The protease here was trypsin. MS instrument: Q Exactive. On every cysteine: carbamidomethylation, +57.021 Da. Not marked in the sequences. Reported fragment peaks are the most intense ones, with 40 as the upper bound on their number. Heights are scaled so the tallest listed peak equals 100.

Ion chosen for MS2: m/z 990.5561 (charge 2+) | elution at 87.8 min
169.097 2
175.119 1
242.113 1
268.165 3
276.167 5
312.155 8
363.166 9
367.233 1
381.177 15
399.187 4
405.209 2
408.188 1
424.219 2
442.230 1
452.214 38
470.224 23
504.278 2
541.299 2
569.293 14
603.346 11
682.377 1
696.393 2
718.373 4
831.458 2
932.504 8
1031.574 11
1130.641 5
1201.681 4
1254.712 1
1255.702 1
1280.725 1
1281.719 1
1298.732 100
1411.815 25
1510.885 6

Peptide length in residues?
Residues: 19.

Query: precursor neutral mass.
Multiplying (m/z − 1.00728) by 2 gives a neutral mass of 1979.098 Da.

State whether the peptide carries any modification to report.
Yes; cyclisation to pyroglutamate on the N-terminus.

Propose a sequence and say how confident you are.
[Gln->pyro-Glu]-QVTSAVLPAVVTLDVVETR (prob. 99%)

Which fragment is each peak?
175.119 -> y1, 276.167 -> y2, 405.209 -> y3, 504.278 -> y4, 603.346 -> y5, 718.373 -> y6, 831.458 -> y7, 932.504 -> y8, 1031.574 -> y9, 1130.641 -> y10, 1201.681 -> y11, 1298.732 -> y12, 1411.815 -> y13, 1510.885 -> y14, 312.155 -> b3, 399.187 -> b4, 470.224 -> b5, 569.293 -> b6, 682.377 -> b7, 1280.725 -> y12-H2O, 381.177 -> b4-H2O, 452.214 -> b5-H2O, 442.230 -> a5, 541.299 -> a6, 169.097 -> internal-PA, 268.165 -> internal-PAV, 367.233 -> internal-PAVV, 1281.719 -> y12-H2O isotope

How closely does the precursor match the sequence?
The deviation from the calculated m/z of 990.5542 is +1.9 ppm.